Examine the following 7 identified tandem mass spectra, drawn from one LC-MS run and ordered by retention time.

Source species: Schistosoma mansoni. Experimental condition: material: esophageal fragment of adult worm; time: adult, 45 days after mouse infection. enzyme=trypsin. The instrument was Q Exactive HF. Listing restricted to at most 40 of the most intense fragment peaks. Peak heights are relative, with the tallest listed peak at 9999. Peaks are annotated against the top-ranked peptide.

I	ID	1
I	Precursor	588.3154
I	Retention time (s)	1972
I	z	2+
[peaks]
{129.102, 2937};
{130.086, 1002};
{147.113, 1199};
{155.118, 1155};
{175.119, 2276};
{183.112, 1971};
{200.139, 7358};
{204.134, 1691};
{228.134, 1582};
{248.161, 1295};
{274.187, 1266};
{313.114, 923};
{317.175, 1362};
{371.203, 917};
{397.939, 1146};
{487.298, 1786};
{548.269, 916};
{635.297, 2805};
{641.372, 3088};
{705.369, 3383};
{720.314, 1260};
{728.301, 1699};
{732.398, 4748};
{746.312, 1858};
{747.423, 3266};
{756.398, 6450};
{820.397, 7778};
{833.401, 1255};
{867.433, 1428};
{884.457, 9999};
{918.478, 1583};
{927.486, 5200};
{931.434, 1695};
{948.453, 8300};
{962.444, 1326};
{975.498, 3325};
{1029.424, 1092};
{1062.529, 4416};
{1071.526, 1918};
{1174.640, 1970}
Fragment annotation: 147.113 (y1 +K); 204.134 (y2 +G); 747.423 (y7); 129.102 (y1-H2O); 130.086 (y1-NH3); 313.114 (b3-NH3)
Best candidate: QSNVTLETVGK - 90%
PTMs: none
Monoisotopic mass: 1174.6194 Da
Precursor error: -2.7 ppm
Bond coverage: 3 of 10
Residues the ladder does not order: Q1-V4, T5-V9
Further peaks fit a co-eluting peptide: DSTHGTFPGEVSTENGK, charge 3, m/z 588.27; its peaks: 548.269 (y5); 635.297 (y6); 746.312 (b7); 1029.424 (b10)

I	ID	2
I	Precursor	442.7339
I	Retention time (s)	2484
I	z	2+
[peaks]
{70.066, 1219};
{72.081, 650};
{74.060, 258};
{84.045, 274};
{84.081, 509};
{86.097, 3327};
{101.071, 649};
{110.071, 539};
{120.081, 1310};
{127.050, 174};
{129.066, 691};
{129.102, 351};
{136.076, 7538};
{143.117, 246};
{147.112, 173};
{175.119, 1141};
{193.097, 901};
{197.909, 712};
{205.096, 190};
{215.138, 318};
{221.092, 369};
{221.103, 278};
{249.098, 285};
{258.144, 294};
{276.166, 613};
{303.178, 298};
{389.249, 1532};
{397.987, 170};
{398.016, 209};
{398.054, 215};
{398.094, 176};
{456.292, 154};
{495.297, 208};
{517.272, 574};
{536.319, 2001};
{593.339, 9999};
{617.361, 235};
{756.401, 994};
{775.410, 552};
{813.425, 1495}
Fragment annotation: 175.119 (y1 +R); 276.166 (y2 +T); 389.249 (y3 +I); 536.319 (y4 +F); 593.339 (y5 +G); 756.401 (y6 +Y); 813.425 (y7 +G); 129.066 (b2 +AG); 101.071 (a2); 193.097 (int. GY-CO); 205.096 (int. GF); 215.138 (int. IT); 221.092 (int. GY); 74.060 (immonium T); 86.097 (immonium L/I); 120.081 (immonium F); 136.076 (immonium Y)
Best candidate: AGYGFITR - 99%
PTMs: none
Monoisotopic mass: 883.4552 Da
Precursor error: -2.2 ppm
Bond coverage: 7 of 7
Protein: Cold shock domain protein A, putative (G4LXC4)
Taxon: Schistosoma mansoni
Residues the ladder does not order: none

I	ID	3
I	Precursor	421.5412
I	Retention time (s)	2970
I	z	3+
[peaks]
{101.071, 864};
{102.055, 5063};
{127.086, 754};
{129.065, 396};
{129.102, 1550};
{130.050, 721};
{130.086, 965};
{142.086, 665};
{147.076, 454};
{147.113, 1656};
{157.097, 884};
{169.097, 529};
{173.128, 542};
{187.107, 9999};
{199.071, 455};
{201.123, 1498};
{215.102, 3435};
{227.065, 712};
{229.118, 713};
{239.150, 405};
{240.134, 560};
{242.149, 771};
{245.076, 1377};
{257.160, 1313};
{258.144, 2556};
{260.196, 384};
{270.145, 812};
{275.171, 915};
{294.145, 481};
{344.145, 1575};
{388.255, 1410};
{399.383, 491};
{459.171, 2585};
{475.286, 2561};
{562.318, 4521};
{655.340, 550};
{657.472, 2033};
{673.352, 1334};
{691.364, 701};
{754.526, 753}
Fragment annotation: 147.113 (y1 +K); 275.171 (y2 +Q); 388.255 (y3 +L); 475.286 (y4 +S); 562.318 (y5 +S); 691.364 (y6 +E); 215.102 (b2 +DV); 344.145 (b3 +E); 459.171 (b4 +D); 129.102 (y1-H2O); 130.086 (y1-NH3); 257.160 (y2-H2O); 258.144 (y2-NH3); 673.352 (y6-H2O); 187.107 (a2); 173.128 (int. SL-CO); 201.123 (int. SL); 227.065 (int. ED-H2O); 229.118 (int. VE); 242.149 (int. LQ); 245.076 (int. ED); 101.071 (immonium Q); 102.055 (immonium E)
Best candidate: DVEDLESSLQK - 99%
PTMs: none
Monoisotopic mass: 1261.6038 Da
Precursor error: -1.6 ppm
Bond coverage: 9 of 10
Residues the ladder does not order: D1-V2

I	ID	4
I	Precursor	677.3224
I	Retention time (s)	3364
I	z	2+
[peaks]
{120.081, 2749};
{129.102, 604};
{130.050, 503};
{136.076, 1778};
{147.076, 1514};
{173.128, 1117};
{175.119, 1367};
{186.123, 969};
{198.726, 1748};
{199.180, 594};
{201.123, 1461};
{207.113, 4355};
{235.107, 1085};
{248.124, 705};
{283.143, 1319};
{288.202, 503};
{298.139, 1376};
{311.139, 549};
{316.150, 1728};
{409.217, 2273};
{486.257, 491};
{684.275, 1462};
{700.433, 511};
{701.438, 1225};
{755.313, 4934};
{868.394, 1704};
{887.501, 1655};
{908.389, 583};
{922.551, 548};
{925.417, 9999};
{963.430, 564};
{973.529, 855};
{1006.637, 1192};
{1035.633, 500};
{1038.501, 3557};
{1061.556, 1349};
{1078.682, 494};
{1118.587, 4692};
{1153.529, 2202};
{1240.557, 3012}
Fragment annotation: 175.119 (y1 +R); 409.217 (y3 +FS); 684.275 (y5 +C[+57.0215]D); 755.313 (y6 +A); 868.394 (y7 +L); 925.417 (y8 +G); 1038.501 (y9 +L); 1153.529 (y10 +D); 1240.557 (y11 +S); 201.123 (b2 +IS); 316.150 (b3 +D); 486.257 (b5 +LG); 908.389 (y8-NH3); 298.139 (b3-H2O); 173.128 (a2); 207.113 (int. FS-CO); 235.107 (int. FS); 120.081 (immonium F)
Best candidate: ISDLGLAC[+57.0215]DFSR - 90%
PTMs: carbamidomethylation on C8
Monoisotopic mass: 1352.6395 Da
Precursor error: -6.8 ppm
Bond coverage: 9 of 11
Protein: Protein-serine/threonine kinase (A0A3Q0KV99)
Taxon: Schistosoma mansoni
Residues the ladder does not order: C8-D9, F10-S11

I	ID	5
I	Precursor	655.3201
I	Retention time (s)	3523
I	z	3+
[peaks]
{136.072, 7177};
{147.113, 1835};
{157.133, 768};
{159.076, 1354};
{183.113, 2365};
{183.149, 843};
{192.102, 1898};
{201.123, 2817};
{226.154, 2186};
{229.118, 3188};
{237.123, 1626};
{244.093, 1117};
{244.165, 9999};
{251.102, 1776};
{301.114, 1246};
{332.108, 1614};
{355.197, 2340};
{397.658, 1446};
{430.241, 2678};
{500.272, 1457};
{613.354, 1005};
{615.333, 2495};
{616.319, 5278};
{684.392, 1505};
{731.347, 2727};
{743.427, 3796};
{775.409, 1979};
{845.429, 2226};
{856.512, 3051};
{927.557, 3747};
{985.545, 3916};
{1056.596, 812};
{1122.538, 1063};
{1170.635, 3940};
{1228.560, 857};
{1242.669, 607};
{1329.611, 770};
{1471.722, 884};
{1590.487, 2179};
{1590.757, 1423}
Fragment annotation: 147.113 (y1 +K); 244.165 (y2 +P); 615.333 (y5 +EIE); 743.427 (y6 +K); 856.512 (y7 +I); 927.557 (y8 +A); 1056.596 (y9 +E); 1170.635 (y10 +N); 1471.722 (y13 +DDA); 229.118 (b2 +LD); 226.154 (y2-H2O); 355.197 (y3-H2O); 201.123 (a2); 332.108 (int. TDD); 500.272 (int. KEIE)
Best candidate: LDYTDDANEAIKEIEPK - 99%
PTMs: none
Monoisotopic mass: 1962.9422 Da
Precursor error: -1.9 ppm
Bond coverage: 10 of 16
Protein: Putative heat shock protein 70 (Hsp70)-interacting protein (G4VJJ1)
Taxon: Schistosoma mansoni
Residues the ladder does not order: L1-D2, Y3-T4, D5-A7, E13-E15
Further peaks fit a co-eluting peptide: DAGGYIDWPTGR, charge 2, m/z 654.30; its peaks: 244.093 (b3); 301.114 (b4); 430.241 (y4); 616.319 (y5); 731.347 (y6)

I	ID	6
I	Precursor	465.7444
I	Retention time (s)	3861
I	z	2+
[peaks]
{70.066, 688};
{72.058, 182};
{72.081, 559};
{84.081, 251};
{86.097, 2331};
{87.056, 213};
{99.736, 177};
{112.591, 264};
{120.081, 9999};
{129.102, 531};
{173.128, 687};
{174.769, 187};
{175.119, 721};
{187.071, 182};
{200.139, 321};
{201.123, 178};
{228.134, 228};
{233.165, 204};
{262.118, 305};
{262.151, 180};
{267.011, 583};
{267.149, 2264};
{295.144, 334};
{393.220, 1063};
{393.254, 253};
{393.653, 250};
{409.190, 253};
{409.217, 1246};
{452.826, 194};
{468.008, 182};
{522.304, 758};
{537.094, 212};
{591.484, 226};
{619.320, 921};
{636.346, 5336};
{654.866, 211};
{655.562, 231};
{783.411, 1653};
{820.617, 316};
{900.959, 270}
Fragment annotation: 175.119 (y1 +R); 262.151 (y2 +S); 409.217 (y3 +F); 522.304 (y4 +I); 636.346 (y5 +N); 783.411 (y6 +F); 295.144 (b2 +FF); 409.190 (b3 +N); 619.320 (y5-NH3); 267.149 (a2); 200.139 (int. NI-CO); 228.134 (int. NI); 262.118 (int. FN); 86.097 (immonium L/I); 87.056 (immonium N); 120.081 (immonium F)
Best candidate: FFNIFSR - 99%
PTMs: none
Monoisotopic mass: 929.4759 Da
Precursor error: -1.8 ppm
Bond coverage: 6 of 6
Protein: Putative leucine-rich transmembrane proteins (A0A3Q0KPC2)
Taxon: Schistosoma mansoni
Residues the ladder does not order: none

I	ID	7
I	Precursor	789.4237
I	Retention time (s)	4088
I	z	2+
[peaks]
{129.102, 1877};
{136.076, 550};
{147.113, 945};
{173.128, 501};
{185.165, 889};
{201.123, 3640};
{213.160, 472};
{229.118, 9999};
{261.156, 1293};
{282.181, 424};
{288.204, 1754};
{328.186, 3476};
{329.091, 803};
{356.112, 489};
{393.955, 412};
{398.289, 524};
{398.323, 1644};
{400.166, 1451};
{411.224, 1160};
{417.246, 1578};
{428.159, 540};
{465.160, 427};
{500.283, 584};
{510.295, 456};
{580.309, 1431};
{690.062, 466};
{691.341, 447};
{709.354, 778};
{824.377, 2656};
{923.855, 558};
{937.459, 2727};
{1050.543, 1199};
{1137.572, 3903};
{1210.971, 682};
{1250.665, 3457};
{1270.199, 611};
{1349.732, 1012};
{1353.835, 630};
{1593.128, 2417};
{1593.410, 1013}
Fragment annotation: 147.113 (y1 +K); 261.156 (y2 +N); 417.246 (y4 +GV); 580.309 (y5 +Y); 709.354 (y6 +E); 824.377 (y7 +D); 937.459 (y8 +I); 1050.543 (y9 +L); 1137.572 (y10 +S); 1250.665 (y11 +I); 1349.732 (y12 +V); 229.118 (b2 +VE); 328.186 (b3 +V); 129.102 (y1-H2O); 691.341 (y6-H2O); 510.295 (b5-H2O); 201.123 (a2); 185.165 (int. VI-CO); 213.160 (int. VI); 465.160 (int. DEYG); 136.076 (immonium Y)
Best candidate: VEVISLIDEYGVNK - 99%
PTMs: none
Monoisotopic mass: 1576.8348 Da
Precursor error: -1.3 ppm
Bond coverage: 11 of 13
Protein: Aha1_N domain-containing protein (G4V7D8)
Taxon: Schistosoma mansoni
Residues the ladder does not order: V1-E2, G11-V12